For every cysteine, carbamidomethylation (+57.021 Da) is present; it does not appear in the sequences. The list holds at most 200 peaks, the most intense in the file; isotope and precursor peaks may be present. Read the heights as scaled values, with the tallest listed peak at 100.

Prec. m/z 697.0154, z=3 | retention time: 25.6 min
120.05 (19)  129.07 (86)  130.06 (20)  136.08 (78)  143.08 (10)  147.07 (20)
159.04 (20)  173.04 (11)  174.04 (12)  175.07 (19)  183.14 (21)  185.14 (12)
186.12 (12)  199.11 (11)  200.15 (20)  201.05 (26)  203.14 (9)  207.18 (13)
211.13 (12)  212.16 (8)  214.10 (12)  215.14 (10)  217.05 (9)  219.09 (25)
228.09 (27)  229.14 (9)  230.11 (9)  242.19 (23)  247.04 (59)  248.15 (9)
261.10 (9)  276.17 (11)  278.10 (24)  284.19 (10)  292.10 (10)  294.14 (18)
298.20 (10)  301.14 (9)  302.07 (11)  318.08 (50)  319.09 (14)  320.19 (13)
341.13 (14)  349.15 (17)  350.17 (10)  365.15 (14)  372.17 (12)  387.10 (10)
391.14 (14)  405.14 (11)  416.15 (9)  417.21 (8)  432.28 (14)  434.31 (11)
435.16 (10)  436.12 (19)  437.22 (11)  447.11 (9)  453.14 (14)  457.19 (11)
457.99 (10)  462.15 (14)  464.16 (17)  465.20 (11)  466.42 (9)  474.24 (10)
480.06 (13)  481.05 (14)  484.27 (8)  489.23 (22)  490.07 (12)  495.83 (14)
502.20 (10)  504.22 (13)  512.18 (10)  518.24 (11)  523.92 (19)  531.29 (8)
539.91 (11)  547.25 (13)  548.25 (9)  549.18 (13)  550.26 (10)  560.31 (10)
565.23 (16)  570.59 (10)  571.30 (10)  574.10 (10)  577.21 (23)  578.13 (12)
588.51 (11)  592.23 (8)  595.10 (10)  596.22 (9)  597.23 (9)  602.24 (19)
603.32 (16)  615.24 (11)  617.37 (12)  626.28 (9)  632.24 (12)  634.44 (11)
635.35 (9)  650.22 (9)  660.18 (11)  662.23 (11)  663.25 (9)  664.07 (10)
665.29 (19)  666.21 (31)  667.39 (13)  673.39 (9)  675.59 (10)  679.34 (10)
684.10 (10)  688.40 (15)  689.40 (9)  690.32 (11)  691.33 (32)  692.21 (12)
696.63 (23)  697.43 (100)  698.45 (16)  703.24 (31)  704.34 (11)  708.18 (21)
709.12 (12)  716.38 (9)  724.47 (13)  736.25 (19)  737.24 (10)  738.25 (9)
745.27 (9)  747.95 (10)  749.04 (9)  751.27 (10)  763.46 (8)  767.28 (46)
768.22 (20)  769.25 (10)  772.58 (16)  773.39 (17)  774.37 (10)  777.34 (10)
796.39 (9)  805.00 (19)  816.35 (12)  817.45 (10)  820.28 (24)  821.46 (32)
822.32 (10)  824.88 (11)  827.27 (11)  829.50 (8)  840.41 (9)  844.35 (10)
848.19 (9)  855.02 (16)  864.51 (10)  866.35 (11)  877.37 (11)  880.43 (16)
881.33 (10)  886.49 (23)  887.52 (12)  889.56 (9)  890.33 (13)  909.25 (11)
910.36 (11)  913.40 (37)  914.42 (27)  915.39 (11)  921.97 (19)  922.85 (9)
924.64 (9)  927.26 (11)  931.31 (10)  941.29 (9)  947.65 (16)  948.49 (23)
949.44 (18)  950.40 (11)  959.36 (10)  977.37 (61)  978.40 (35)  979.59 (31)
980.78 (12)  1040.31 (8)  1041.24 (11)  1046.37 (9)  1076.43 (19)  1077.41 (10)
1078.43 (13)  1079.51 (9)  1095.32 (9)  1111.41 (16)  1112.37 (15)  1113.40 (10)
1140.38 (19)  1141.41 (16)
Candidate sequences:
1. MDAYNIIKYPLTTEAAM(+15.99)K	99%
Mods: oxidation on M17; Mass error: -1.3 ppm; Matched intensity: 25%; Bonds covered: 15 of 17; Protein's organism: Drosophila melanogaster; Neutral mass: 2088.024 Da
Annotation: 147.07 y1 | 294.14 y2 | 365.15 y3 | 436.12 y4 | 565.23 y5 | 666.21 y6 | 767.28 y7 | 880.43 y8 | 977.37 y9 | 489.23 y9(2+) | 747.95 y13(2+) | 805.00 y14(2+) | 886.49 y15(2+) | 921.97 y16(2+) | 247.04 b2 | 318.08 b3 | 481.05 b4 | 595.10 b5 | 708.18 b6 | 821.46 b7 | 129.07 y1-H2O | 136.08 Y immonium | 667.39 y6 iso1 | 709.12 b6 iso1 | 768.22 y7 iso1 | 822.32 b7 iso1 | 881.33 y8 iso1 | 978.40 y9 iso1

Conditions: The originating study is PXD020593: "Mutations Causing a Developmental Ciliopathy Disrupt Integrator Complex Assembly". Organisms in this study: Drosophila melanogaster and Homo sapiens. The study identifies INTS13 germline variants in families with an oral-facial-digital ciliopathy and tests how they affect Integrator complex assembly. These runs are affinity pull-downs from nuclear extracts of S2 cells expressing tagged wild-type INTS13, the two patient-derived INTS13 variants, or INTS15, compared with control pull-downs, to identify co-purifying Integrator subunits. Proteolytic enzyme: trypsin. The measurements were made on Orbitrap Fusion. Expect fragment mass errors of up to 0.5 m/z.